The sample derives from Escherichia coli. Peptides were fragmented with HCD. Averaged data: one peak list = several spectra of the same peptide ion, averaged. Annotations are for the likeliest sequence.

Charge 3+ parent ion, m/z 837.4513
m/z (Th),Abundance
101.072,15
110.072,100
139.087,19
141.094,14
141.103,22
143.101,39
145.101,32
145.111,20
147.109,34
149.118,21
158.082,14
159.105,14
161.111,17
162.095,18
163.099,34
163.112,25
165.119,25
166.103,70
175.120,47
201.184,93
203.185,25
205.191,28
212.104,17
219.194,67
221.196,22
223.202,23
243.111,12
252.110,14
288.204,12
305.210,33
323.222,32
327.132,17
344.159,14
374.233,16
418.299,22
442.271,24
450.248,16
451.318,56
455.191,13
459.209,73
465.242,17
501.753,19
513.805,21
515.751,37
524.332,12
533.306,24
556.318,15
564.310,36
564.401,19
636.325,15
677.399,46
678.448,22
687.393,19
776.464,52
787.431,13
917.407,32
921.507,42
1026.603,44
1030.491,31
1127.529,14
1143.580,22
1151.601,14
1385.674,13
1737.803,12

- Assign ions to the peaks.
  101.072 imm(Q), 110.072 imm(H), 305.210 cleaved tag, 442.271 b1, 451.318 y1, 459.209 b5++, 513.805 y6++, 515.751 b6++, 556.318 b2, 564.401 y2, 636.325 b8++, 678.448 y3, 917.407 b5, 1026.603 y6, 1030.491 b6, 1143.580 b7, 1385.674 b9

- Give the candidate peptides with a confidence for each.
  [+304.2054]-HNMDDILQNVPNHNIK[+304.2054] (high)

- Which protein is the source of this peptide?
  NAD-dependent malic enzyme (maeA, P26616), residues 133 to 148.

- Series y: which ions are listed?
  y1, y2, y3 and y6.